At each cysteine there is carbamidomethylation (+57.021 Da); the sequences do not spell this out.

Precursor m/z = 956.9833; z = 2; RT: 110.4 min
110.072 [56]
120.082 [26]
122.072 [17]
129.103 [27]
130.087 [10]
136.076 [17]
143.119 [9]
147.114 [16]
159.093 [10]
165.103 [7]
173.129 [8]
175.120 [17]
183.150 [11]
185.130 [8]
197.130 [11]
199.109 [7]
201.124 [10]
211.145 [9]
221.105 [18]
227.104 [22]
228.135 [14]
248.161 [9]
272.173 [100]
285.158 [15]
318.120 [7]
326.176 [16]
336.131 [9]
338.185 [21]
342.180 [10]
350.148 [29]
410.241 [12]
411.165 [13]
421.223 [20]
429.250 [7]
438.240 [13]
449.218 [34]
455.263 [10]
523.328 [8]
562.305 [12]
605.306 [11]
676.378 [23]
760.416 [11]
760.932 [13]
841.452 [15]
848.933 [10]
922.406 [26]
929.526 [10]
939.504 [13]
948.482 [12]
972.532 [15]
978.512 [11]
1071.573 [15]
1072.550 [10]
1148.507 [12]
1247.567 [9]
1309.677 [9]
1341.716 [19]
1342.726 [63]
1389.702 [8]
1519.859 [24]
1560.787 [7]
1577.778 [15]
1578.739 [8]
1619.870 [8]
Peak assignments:
y1 +K	147.114
y2 +T	248.161
y5 +GNW	605.306
y13	1389.702
y16++ +HGL	848.933
b4	411.165
y1-H2O	129.103
y1-NH3	130.087
b3-H2O	336.131
precursor-NH3++	948.482
imm. H	110.072
imm. W	159.093
Matches: {"ESHGLGNSIAQTIGNWTK": "90%"}
Molecular formula: C82H129N25O28
Precursor error: +4.3 ppm
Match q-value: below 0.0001
Source protein: Protein FMP52, mitochondrial (FMP52, Q5AP65)
Position in protein: 160-177
Residues whose order the peaks leave open: E1-S2, H3-G4, G6-I13, G14-W16

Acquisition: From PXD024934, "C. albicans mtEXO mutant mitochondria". The sample was prepared from Candida albicans. Enzymatic digestion was performed using trypsin. Tandem mass spectra were obtained on LTQ Orbitrap Elite by means of HCD fragmentation.